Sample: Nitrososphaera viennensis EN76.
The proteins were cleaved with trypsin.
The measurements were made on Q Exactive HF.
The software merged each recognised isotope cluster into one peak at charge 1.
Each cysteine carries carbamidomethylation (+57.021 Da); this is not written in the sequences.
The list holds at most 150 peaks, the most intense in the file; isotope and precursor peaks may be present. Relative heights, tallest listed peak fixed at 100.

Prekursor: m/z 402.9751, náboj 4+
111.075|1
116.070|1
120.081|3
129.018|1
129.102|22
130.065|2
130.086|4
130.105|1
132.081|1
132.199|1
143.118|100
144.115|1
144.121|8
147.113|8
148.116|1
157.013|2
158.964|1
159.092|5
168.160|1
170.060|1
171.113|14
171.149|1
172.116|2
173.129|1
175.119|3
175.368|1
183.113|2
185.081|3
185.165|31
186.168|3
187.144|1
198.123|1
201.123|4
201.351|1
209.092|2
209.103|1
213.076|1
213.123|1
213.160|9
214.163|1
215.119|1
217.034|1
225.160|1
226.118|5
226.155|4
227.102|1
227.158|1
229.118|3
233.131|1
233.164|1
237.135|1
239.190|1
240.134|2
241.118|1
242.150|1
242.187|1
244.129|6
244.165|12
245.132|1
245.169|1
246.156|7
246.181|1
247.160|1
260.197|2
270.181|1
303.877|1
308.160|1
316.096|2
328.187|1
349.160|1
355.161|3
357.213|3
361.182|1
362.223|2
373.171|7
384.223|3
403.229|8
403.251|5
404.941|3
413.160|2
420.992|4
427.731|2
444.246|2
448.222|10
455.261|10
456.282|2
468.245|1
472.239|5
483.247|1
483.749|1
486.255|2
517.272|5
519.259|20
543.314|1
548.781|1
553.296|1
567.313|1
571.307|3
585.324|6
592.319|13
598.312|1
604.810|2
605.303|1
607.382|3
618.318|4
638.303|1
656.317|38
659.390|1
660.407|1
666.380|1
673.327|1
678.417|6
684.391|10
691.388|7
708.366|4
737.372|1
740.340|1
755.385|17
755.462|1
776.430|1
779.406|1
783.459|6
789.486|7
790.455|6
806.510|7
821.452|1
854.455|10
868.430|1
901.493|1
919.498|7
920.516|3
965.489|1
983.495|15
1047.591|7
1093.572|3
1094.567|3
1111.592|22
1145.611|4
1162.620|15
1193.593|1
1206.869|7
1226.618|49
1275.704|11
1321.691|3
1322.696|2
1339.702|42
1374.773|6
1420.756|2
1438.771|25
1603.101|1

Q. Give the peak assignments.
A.
147.113: y1
244.165: y2
448.222: y4
519.259: y5
656.317: y6
755.385: y7
854.455: y8
427.731: y8^2+
983.495: y9
1111.592: y10
1226.618: y11
1339.702: y12
1438.771: y13
776.430: y14^2+
171.113: b2
270.181: b3
129.102: y1-H2O
130.086: y1-NH3
226.155: y2-H2O
384.223: y4-CH4SO
455.261: y5-CH4SO
592.319: y6-CH4SO
691.388: y7-CH4SO
790.455: y8-CH4SO
919.498: y9-CH4SO
965.489: y9-H2O
483.247: y9-H2O^2+
1047.591: y10-CH4SO
1093.572: y10-H2O
1094.567: y10-NH3
1162.620: y11-CH4SO
604.810: y11-H2O^2+
605.303: y11-NH3^2+
1275.704: y12-CH4SO
1321.691: y12-H2O
1374.773: y13-CH4SO
1420.756: y13-H2O
143.118: a2
242.187: a3
185.165: int IV-CO
201.123: int LD-CO
209.103: int HA
213.160: int IV
229.118: int LD
237.135: int VH
244.129: int DK
328.187: int VLD
355.161: int DKE-H2O
357.213: int LDK
373.171: int DKE
413.160: int HAGM[Oxidation]
456.282: int VLDK
472.239: int DKEV
486.255: int LDKE
130.105: y1-H2O isotope
144.121: a2 isotope
148.116: y1 isotope
172.116: b2 isotope
186.168: int IV-CO isotope
214.163: int IV isotope
227.158: y2-H2O isotope
245.132: int DK isotope
245.169: y2 isotope
483.749: y9-H2O^2+ isotope
1322.696: y12-H2O isotope

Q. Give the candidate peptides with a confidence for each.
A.
  GIVLDKEVVHAGM[Oxidation]PK	firm

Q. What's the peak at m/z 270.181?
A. Identity of m/z 270.181: b3 - the first 3 residues (GIV), charge 1+.

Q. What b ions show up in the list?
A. b2 and b3.

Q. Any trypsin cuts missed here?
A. 1, after K6.